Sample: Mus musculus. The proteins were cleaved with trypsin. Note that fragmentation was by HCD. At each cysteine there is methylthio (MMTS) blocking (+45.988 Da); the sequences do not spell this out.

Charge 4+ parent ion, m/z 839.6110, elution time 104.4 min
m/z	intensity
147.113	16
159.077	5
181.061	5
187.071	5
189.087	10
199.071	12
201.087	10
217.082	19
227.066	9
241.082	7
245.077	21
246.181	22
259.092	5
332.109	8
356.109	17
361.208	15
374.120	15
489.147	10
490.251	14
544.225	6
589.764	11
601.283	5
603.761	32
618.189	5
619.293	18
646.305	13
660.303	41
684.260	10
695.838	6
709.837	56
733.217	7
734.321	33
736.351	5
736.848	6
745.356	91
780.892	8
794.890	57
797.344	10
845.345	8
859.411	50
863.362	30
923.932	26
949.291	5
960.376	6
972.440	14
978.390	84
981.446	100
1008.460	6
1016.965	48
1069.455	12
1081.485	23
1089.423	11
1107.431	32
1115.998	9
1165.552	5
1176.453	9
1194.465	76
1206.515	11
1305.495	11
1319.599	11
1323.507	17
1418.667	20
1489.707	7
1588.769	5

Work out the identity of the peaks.
- y1+ +K, 147.113
- y2+ +V, 246.181
- y3+ +D, 361.208
- y4+ +E, 490.251
- y5+ +E, 619.293
- y6+ +D, 734.321
- y7+ +E, 863.362
- y8+ +D, 978.390
- y9+ +E, 1107.431
- y10+ +S, 1194.465
- y11+ +E, 1323.507
- b7+, 684.260
- b8+ +I, 797.344
- b11+ +SGQ, 1069.455
- b12+ +H, 1206.515
- b12++, 603.761
- b13+ +L, 1319.599
- b13++, 660.303
- b14+ +V, 1418.667
- b14++, 709.837
- b15+ +A, 1489.707
- b15++, 745.356
- b16+ +V, 1588.769
- b16++, 794.890
- b17++ +E, 859.411
- b18++ +E, 923.932
- b19++ +D, 981.446
- b20++ +A, 1016.965
- b21++ +E, 1081.485
- y5-H2O+, 601.283
- y7-H2O+, 845.345
- y8-H2O+, 960.376
- y9-H2O+, 1089.423
- y10-H2O+, 1176.453
- y11-H2O+, 1305.495
- b15-H2O++, 736.351
- b15-NH3++, 736.848
- b19-H2O++, 972.440
- b20-NH3++, 1008.460
- b22-H2O++, 1115.998
- int(DA-CO), 159.077
- int(DA), 187.071
- int(ES-CO), 189.087
- int(ES-H2O), 199.071
- int(AE), 201.087
- int(ES), 217.082
- int(ED-H2O), 227.066
- int(EE-H2O), 241.082
- int(ED), 245.077
- int(EE), 259.092
- int(SED), 332.109
- int(EED-H2O), 356.109
- int(EED), 374.120
- int(EDED), 489.147

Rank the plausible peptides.
1. CGSGPVHISGQHLVAVEEDAESEDEDEEDVK (confidence 0.99)

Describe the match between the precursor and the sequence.
+0.3 ppm, based on a calculated m/z of 839.6108.

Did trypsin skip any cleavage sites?
There are none.

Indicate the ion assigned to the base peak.
Ion b19++ is the peak at m/z 981.446: the first 19 residues (CGSGPVHISGQHLVAVEED), charge 2+.

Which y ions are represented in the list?
y1, y2, y3, y4, y5, y6, y7, y8, y9, y10 and y11.